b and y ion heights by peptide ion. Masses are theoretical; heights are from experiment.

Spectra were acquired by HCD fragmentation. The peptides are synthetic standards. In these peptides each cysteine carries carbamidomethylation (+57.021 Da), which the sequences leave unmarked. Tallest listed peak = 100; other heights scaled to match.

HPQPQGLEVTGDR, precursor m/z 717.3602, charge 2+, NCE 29
175.1190,12.0 y1
235.1190,60.0 b2
363.1775,12.0 b3
448.2150,3.0 y4
536.2751,28.0 y10 2+
547.2834,6.0 y5
600.3044,6.0 y11 2+
648.8307,53.0 y12 2+
676.3260,6.0 y6
789.4101,1.0 y7
846.4316,8.0 y8
887.4370,1.0 b8
974.4902,4.0 y9
986.5054,1.0 b9
1071.5430,100.0 y10
1199.6014,28.0 y11
1259.6014,2.0 b12
1296.6543,14.0 y12

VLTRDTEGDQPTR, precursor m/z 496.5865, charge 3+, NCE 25
175.1190,2.0 y1
187.1133,6.0 y3 2+
213.1598,16.0 b2
251.1426,2.0 y4 2+
276.1666,2.0 y2
308.6561,1.0 y5 2+
337.1668,2.0 y6 2+
373.2194,43.0 y3
408.2165,3.0 b7 2+
494.2407,6.0 b9 2+
501.2780,13.0 y4
558.2700,3.0 b10 2+
587.7760,2.0 y10 2+
616.3049,4.0 y5
638.2998,100.0 y11 2+
673.3264,12.0 y6
686.3832,2.0 b6
694.8419,35.0 y12 2+
802.3690,1.0 y7
815.4258,6.0 b7
872.4472,3.0 b8
987.4742,5.0 b9
1115.5327,2.0 b10

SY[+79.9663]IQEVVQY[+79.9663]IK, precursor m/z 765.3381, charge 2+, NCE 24
147.1128,18.0 y1
260.1969,11.0 y2
331.0690,100.0 b2
444.1530,62.0 b3
503.2265,32.0 y3
572.2116,38.0 b4
600.3073,12.0 y9 2+
631.2851,56.0 y4
701.2542,44.0 b5
730.3535,88.0 y5
800.3226,46.0 b6
829.4219,64.0 y6
958.4645,68.0 y7
1086.5231,16.0 y8
1199.6072,39.0 y9

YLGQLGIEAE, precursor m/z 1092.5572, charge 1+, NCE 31
148.0604,12.0 y1
219.0975,13.0 y2
277.1547,100.0 b2
334.1761,56.0 b3
462.2347,93.0 b4
575.3188,32.0 b5
631.3297,21.0 y6
632.3402,46.0 b6
745.4243,20.0 b7

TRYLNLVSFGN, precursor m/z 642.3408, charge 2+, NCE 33
133.0608,71.0 y1
190.0822,100.0 y2
258.1561,6.0 b2
324.6768,5.0 b5 2+
337.1506,33.0 y3
381.2189,10.0 b6 2+
421.2194,3.0 b3
424.1827,21.0 y4
430.7531,3.0 b7 2+
474.2691,8.0 b8 2+
523.2511,3.0 y5
534.3035,8.0 b4
576.3140,1.0 b10 2+
648.3464,26.0 b5
761.4304,49.0 b6
860.4988,63.0 b7
947.5309,36.0 b8
1094.5994,17.0 b9
1151.6207,19.0 b10